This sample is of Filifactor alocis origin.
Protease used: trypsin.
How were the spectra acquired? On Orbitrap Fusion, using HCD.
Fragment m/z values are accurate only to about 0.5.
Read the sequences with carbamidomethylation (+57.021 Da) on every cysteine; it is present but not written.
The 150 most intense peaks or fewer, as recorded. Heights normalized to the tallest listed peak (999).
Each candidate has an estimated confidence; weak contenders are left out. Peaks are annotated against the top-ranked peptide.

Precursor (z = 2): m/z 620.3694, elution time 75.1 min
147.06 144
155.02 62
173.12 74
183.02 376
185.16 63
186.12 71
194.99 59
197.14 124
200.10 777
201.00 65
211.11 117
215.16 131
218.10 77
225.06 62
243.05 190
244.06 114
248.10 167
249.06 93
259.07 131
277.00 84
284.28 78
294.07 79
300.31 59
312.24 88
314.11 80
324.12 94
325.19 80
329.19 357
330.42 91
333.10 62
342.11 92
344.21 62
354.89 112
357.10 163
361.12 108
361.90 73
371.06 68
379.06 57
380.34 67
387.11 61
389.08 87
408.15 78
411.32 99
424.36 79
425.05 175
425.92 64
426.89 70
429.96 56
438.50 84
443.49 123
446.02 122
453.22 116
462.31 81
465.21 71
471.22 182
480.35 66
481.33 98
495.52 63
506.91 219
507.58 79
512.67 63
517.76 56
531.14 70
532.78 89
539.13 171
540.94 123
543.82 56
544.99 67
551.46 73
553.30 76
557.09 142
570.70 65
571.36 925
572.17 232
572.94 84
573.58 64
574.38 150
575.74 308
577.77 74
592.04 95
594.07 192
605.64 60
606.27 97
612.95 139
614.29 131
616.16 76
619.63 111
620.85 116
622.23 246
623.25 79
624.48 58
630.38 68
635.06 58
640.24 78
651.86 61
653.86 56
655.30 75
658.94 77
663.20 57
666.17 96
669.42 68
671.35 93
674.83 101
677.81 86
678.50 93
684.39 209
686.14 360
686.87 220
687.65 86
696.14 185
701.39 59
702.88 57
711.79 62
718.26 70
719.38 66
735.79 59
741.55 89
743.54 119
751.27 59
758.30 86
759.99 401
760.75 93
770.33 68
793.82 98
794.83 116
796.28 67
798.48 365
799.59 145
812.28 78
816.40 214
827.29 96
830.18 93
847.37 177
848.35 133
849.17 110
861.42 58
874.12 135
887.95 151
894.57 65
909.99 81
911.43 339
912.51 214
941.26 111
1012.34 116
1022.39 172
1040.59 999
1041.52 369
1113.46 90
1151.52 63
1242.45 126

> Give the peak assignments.
147.06	y1
183.02	b2-NH3
200.10	b2
248.10	y2
329.19	b3
344.21	y3-NH3
361.12	y3
553.30	y5-H2O
571.36	y5
572.17	y5 iso1
669.42	b6
684.39	y6
798.48	y7
799.59	y7 iso1
861.42	b8-H2O
894.57	y8-NH3
911.43	y8
912.51	y8 iso1
1040.59	y9
1041.52	y9 iso1

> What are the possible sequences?
AQELNIPILTK
Assignment confidence: 99%